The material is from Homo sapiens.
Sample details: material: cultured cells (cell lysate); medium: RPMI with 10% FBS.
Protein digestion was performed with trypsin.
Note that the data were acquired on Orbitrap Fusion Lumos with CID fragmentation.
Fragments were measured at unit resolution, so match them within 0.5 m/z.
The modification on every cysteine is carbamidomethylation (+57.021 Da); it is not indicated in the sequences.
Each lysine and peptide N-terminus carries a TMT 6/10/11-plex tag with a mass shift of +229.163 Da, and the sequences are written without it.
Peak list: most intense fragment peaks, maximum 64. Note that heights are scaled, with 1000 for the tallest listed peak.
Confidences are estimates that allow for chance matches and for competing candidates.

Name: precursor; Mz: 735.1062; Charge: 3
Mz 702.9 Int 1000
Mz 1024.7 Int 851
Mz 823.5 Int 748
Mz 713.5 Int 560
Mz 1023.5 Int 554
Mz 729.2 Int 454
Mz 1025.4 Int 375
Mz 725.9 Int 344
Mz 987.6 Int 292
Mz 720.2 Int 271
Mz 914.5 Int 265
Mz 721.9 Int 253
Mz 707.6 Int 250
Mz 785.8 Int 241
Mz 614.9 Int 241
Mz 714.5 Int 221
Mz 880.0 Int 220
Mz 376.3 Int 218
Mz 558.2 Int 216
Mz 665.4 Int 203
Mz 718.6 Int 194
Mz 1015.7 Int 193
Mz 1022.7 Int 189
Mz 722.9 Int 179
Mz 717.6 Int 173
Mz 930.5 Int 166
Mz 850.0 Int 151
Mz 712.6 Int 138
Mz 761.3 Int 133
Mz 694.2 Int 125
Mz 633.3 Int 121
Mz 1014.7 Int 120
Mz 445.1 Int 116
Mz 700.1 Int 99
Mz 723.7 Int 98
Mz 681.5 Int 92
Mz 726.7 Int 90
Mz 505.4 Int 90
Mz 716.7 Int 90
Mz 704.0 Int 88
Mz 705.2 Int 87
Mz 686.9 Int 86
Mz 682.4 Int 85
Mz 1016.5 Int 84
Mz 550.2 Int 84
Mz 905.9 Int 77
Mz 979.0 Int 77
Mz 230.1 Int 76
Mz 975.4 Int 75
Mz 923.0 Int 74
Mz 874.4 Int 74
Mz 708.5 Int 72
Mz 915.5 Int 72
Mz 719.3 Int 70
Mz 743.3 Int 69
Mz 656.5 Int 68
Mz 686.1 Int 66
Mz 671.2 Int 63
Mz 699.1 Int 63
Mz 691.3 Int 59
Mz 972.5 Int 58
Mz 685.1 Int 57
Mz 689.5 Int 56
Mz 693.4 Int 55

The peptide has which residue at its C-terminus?
K, lysine.

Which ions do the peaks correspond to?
{"823.5": "y_10(2+)", "729.2": "prec-H2O(3+)", "914.5": "b_12(2+)", "721.9": "b_9(2+)", "785.8": "b_10(2+)", "614.9": "b_7(2+)", "880.0": "y_11(2+)", "376.3": "y_1", "558.2": "b_3", "665.4": "b_8(2+)", "930.5": "y_12(2+)", "850.0": "b_11(2+)", "761.3": "y_4", "633.3": "y_3", "445.1": "b_2", "505.4": "y_2", "975.4": "y_6", "874.4": "y_5", "743.3": "y_4-H2O", "656.5": "b_8-H2O(2+)"}

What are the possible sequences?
{"NTLPSKETIQQEK": "secure, 99%"}